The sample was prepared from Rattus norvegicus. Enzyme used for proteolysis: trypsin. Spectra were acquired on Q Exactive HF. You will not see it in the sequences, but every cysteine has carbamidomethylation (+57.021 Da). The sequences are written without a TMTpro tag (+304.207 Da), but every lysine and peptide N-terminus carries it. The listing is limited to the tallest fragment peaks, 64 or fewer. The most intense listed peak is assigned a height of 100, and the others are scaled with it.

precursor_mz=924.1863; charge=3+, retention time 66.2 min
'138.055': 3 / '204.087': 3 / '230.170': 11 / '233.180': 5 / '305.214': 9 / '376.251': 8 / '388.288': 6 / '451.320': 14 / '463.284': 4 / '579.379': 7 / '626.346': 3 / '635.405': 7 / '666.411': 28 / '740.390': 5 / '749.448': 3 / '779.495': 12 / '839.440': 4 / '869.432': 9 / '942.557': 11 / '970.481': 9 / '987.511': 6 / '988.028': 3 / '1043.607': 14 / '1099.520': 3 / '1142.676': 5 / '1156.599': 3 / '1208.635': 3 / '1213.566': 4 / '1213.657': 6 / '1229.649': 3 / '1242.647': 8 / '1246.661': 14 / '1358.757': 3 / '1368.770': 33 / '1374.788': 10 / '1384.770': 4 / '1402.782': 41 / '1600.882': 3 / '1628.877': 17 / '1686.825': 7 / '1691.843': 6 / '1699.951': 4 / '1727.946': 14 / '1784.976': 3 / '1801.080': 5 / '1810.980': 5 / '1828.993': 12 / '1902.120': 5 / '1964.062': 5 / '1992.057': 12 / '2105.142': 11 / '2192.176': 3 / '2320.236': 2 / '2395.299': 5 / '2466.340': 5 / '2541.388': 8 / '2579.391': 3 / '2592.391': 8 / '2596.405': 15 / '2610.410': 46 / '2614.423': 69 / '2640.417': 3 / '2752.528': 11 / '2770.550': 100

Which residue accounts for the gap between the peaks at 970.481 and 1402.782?
The separation is 432.301, consistent with lysine (K) with a TMTpro tag at residue mass 432.302.

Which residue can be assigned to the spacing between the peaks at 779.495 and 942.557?
Delta = 163.062; match: tyrosine (Y) (residue mass 163.063).

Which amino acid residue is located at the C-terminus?
The residue is lysine (K).

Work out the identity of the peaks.
y1 +K (451.32); y2 +Q (579.38); y3 +S (666.41); y4 +I (779.50); y5 +Y (942.56); y6 +T (1043.61); y7 +V (1142.68); y9 +PE (1368.77); y10 +K (1801.08); y11 +T (1902.12); y15 (2395.30); b1 +A (376.25); b2 +S (463.28); b3 +Y (626.35); b4 +N (740.39); b5 +E (869.43); b6 +T (970.48); b7 +K (1402.78); b9 +PE (1628.88); b10 +V (1727.95); b11 +T (1828.99); b12 +Y (1992.06); b13 +I (2105.14); b14 +S (2192.18); b15 +Q (2320.24); b7-H2O (1384.77); b11-H2O (1810.98); b12-NH3²⁺ (988.03); a7 (1374.79); a9 (1600.88); a10 (1699.95); a12 (1964.06); precursor (2770.55); tag ion (305.21)

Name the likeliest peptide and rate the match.
ASYNETKPEVTYISQK
How sure: near certain, 99%
Close rivals: none
Another precursor seems to contribute: QCVFMENPSK/2 at m/z 924.49, with y3 (635.41); y4 (749.45); b4 (839.44); b6 (1099.52); y7 (1156.60); b7 (1213.57)